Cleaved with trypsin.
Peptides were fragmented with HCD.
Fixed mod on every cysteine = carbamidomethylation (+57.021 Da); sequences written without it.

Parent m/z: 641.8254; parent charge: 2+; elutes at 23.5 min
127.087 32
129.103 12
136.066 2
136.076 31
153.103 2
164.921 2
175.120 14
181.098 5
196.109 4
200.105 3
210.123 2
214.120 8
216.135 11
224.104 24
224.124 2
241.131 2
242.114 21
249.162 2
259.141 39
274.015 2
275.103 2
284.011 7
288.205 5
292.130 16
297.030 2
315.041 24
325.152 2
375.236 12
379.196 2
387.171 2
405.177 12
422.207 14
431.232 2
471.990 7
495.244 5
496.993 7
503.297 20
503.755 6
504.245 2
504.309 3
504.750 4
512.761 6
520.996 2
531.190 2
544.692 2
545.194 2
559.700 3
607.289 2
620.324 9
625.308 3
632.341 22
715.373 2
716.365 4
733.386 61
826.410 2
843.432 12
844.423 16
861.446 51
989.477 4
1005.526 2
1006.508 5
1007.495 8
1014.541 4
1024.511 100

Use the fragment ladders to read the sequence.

Precursor m/z = 641.8254, charge = 2+, neutral mass = 1281.636 Da.

y ladder, read from the C-terminal end, beginning with water plus a proton (19.018):
y1 175.120: +156.102 = R
y2 288.205: +113.085 = L/I
y3 375.236: +87.031 = S
y4 503.297: +128.061 = Q
y5 632.341: +129.044 = E
y6 733.386: +101.045 = T
y7 861.446: +128.060 = Q
y8 1024.511: +163.065 = Y
From the last y ion to the intact peptide (MH+): 258.13 = a gap (residues unknown)

b series | from N-terminus | start H+ (1.007):
b ion 259.141: +258.134 = a gap (residues unknown)
b ion 422.207: +163.066 = Y

The steps fix [gap 258.134]YQTEQSLR, where a mass stands for residues that they leave open. Leu and Ile weigh the same, so both are written L.

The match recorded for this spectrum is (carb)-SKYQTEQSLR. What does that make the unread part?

258.134 = (carb)-SK (calculated 258.133)
Its calculated mass is 1281.631 Da, and the precursor gives 1281.636.

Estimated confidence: 0.98
Interpreted peaks: 136.076 (immonium Y) | 175.120 (y1) | 241.131 (b2-H2O) | 242.114 (b2-NH3) | 259.141 (b2) | 288.205 (y2) | 292.130 (internal-YQ) | 375.236 (y3) | 405.177 (b3-NH3) | 422.207 (b3) | 431.232 (y7^2) | 503.297 (y4) | 503.755 (y8-H2O^2) | 504.245 (y8-NH3^2) | 512.761 (y8^2) | 632.341 (y5) | 715.373 (y6-H2O) | 716.365 (y6-NH3) | 733.386 (y6) | 843.432 (y7-H2O) | 844.423 (y7-NH3) | 861.446 (y7) | 1006.508 (y8-H2O) | 1007.495 (y8-NH3) | 1024.511 (y8)